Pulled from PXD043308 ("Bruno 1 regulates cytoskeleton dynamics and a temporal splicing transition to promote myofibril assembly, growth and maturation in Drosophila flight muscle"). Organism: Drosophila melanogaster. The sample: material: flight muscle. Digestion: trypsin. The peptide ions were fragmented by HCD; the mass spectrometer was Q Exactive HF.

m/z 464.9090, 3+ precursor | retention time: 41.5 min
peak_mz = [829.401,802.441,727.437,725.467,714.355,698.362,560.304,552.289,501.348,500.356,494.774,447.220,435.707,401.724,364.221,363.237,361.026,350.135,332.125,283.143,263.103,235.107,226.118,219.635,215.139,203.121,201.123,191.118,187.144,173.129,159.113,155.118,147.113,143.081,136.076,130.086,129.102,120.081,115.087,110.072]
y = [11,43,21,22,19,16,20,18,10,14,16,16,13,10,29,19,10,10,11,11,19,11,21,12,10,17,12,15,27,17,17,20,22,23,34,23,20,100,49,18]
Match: AAFDSVGK[+57.0215]IANDK (fair, 75%); other (speculative, 25%)
Measured neutral mass: 1391.705 Da
Interpreted peaks: a2 115.087; imm(F) 120.081; y1-H2O 129.102; y1-NH3 130.086; b2 143.081; y1 147.113; internal FD-CO 235.107; internal FD 263.103; internal FDS-H2O 332.125; internal FDS 350.135; y7 2+ 401.724; y4 447.220; y9 2+ 494.774; y10 2+ 552.289; y5 560.304; y7 802.441